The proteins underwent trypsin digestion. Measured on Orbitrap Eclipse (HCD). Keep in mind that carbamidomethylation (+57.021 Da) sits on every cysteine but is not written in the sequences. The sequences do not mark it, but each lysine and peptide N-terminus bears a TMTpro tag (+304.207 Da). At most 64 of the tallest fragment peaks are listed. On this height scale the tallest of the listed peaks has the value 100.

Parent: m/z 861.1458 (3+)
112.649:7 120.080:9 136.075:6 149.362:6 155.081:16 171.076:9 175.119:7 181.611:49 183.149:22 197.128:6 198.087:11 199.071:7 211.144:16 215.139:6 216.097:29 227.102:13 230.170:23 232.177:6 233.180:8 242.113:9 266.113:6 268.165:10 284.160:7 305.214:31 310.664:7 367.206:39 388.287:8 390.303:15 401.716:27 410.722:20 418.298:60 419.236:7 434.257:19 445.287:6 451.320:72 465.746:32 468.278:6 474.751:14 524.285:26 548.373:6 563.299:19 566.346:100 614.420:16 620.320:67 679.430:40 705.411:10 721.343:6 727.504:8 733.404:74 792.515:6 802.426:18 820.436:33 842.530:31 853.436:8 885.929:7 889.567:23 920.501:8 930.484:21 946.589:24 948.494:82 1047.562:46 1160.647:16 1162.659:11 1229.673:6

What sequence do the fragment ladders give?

The precursor sits at m/z 861.1458 with charge 3+, so the neutral mass is 2580.416 Da.

y series, reading in from the C-terminus, initial value water plus a proton (19.018):
y1 451.320: +432.302 = K(+304.21)
y2 566.346: +115.026 = D
y3 679.430: +113.084 = L/I
y4 792.515: +113.085 = L/I
y5 889.567: +97.052 = P
y6 946.589: +57.022 = G
y8 1162.659: +216.070 = a gap that fits D + T, or E + S (order open)
MH+ - last y ion: 1418.76 = an unassigned stretch

b series, N-terminal end first, starting from the mass of a proton (1.007):
b1 434.257: +433.250 = E with the terminal +304.21
b2 563.299: +129.042 = E
b3 620.320: +57.021 = G
b4 733.404: +113.084 = L/I
b5 820.436: +87.032 = S
b6 948.494: +128.058 = Q
b7 1047.562: +99.068 = V
b8 1160.647: +113.085 = L/I

Given the precursor mass, the b ion at 1160.647 and the y ion at 1162.659 break bonds that are 259.12 apart: an unassigned stretch

These steps get as far as EEGLSQVL<259.12><216.070>GPLLDK, leaving the gaps open. I and L are not distinguished.

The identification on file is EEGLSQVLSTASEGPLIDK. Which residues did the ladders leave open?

STA accounts for the 259.12 gap (calc. 259.117).
SE accounts for the 216.070 gap (calc. 216.075).
Whole peptide: calculated 2580.414 Da, measured 2580.416.

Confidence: near certain
Annotation: y(1) = 451.32, y(2) = 566.35, y(3) = 679.43, y(4) = 792.52, y(5) = 889.57, y(5) 2+ = 445.29, y(6) = 946.59, y(8) = 1162.66, b(1) = 434.26, b(2) = 563.30, b(3) = 620.32, b(4) = 733.40, b(5) = 820.44, b(6) = 948.49, b(7) = 1047.56, b(8) = 1160.65, b(5)-H2O = 802.43, b(6)-H2O = 930.48, b(9)-H2O = 1229.67, a(4) = 705.41, a(6) = 920.50, internal-GP = 155.08, internal-PL-CO = 183.15, internal-SQ-H2O = 198.09, internal-PL = 211.14, internal-SQ = 216.10, internal-GPL = 268.17, cleaved tag = 305.21